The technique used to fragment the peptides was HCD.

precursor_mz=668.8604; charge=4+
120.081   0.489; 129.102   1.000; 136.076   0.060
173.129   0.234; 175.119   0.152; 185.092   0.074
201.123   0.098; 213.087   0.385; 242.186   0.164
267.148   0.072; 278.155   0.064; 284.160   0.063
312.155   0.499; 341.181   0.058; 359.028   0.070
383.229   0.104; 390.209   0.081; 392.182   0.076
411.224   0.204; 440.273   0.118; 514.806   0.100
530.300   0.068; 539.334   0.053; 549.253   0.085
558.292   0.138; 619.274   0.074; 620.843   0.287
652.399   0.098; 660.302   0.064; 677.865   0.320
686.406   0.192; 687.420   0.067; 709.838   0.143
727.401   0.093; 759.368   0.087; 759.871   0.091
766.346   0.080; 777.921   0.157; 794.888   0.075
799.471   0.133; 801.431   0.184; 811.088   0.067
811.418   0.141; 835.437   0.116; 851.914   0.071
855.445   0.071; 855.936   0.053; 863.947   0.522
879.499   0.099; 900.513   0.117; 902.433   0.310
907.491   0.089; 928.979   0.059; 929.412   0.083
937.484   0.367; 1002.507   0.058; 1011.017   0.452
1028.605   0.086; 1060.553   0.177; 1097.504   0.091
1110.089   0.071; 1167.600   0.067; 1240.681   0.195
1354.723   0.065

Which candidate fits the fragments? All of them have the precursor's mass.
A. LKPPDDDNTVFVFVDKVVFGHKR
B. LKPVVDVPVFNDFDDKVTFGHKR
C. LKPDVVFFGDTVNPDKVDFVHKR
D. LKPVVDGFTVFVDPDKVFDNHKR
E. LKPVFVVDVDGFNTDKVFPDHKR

Choose C, LKPDVVFFGDTVNPDKVDFVHKR. Matched ions (b and y): 6 for A, 7 for B, 25 for C, 7 for D and 7 for E.

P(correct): 99%
Peak annotations: imm F = 120.081 | internal TV-CO = 173.129 | y1 = 175.119 | internal PD-CO = 185.092 | internal TV = 201.123 | internal PD = 213.087 | b2 = 242.186 | internal PDV = 312.155 | internal KPD = 341.181 | internal PDVV = 411.224 | y3 = 440.273 | y8++ = 514.806 | y4 = 539.334 | internal PDVVF = 558.292 | y10++ = 620.843 | b6 = 652.399 | y11++ = 677.865 | y5 = 686.406 | y12++ = 727.401 | y13++ = 777.921 | b7 = 799.471 | y6 = 801.431 | y21+++ = 811.088 | y21+++ isotope = 811.418 | y14++ = 835.437 | y15-NH3++ = 855.445 | y15++ = 863.947 | y7 = 900.513 | y16-NH3++ = 928.979 | y16++ = 937.484 | y17-NH3++ = 1002.507 | y17++ = 1011.017 | y8 = 1028.605 | y18++ = 1060.553 | y19++ = 1110.089 | y20++ = 1167.600 | y10 = 1240.681 | y11 = 1354.723